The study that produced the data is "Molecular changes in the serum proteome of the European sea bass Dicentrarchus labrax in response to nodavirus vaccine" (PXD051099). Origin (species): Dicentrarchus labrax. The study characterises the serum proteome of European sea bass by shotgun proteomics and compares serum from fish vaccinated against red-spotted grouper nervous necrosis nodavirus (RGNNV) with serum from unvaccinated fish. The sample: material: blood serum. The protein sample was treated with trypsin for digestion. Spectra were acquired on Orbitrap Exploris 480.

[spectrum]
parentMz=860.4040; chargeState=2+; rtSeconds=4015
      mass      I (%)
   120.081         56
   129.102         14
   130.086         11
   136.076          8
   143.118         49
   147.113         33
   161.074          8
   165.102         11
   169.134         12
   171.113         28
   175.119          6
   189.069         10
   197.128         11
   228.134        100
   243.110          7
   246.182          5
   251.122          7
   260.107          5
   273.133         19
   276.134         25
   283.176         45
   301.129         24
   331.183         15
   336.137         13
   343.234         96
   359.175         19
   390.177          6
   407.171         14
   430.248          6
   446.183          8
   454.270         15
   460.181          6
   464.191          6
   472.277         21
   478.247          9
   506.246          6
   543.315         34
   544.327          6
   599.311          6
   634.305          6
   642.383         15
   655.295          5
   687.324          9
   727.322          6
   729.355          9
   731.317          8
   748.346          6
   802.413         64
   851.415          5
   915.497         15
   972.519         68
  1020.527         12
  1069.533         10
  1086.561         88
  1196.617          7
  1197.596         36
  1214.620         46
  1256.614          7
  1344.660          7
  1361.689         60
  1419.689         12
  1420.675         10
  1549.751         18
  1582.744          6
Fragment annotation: 147.113 y1 +K, 1256.614 y11, 1419.689 y12 +Y, 1582.744 y13 +Y, 301.129 b2 +HY, 464.191 b3 +Y, 129.102 y1-H2O, 130.086 y1-NH3, 446.183 b3-H2O, 273.133 a2, 120.081 imm. F, 136.076 imm. Y
Peptide call: HYYSGEIFNVDFTK
Estimated confidence: fairly high, 90%
PTMs: none
Elemental formula: C81H110N18O24
Error: -0.3 ppm
Explained intensity: 15%
Backbone bonds with an ion: 4 of 13
Protein match: Serpin domain-containing protein (LOC127368456, A0A8C4H2Q1)
Protein positions: 153-166
Order taken from the database: S4-T13
Likely co-fragmented peptide: AVGMFQNGIC[Carbamidomethyl]VAEPVK (2+, m/z 860.43): 171.113 b2, 228.134 b3, 246.182 y2, 343.234 y3, 359.175 b4, 472.277 y4, 506.246 b5, 543.315 y5, 634.305 b6, 642.383 y6, 748.346 b7, 802.413 y7, 915.497 y8, 972.519 y9, 1086.561 y10, 1214.620 y11, 1361.689 y12, 1549.751 y14